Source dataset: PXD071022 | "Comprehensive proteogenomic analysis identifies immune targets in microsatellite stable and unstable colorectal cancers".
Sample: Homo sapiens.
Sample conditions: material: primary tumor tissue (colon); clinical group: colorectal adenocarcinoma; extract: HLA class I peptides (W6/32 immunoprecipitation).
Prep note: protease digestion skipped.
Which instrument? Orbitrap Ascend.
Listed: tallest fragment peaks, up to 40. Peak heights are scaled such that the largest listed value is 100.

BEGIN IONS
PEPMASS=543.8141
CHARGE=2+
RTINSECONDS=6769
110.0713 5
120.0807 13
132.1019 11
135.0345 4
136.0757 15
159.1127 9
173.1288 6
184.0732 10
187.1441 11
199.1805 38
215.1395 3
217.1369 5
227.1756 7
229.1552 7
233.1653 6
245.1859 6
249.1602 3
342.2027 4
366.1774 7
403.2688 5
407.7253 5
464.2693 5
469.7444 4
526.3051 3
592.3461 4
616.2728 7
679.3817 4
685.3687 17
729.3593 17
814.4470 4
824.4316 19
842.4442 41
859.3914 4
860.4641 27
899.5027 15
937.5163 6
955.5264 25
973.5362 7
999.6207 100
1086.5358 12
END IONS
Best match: LLDLHSYLL
Estimated confidence: confident, 99%
Next best: none found
PTMs: none | Matched intensity: 40% | Bonds covered: 7 of 8 | Organism: Homo sapiens
Ion assignments: imm. H (110.0713) | y1 (132.1019) | imm. Y (136.0757) | a2 (199.1805) | b2 (227.1756) | y2 (245.1859) | b3 (342.2027) | int(DLH) (366.1774) | b5 (592.3461) | b6 (679.3817) | a7 (814.4470) | b7-H2O (824.4316) | b7 (842.4442) | b8-H2O (937.5163) | b8 (955.5264) | y8 (973.5362)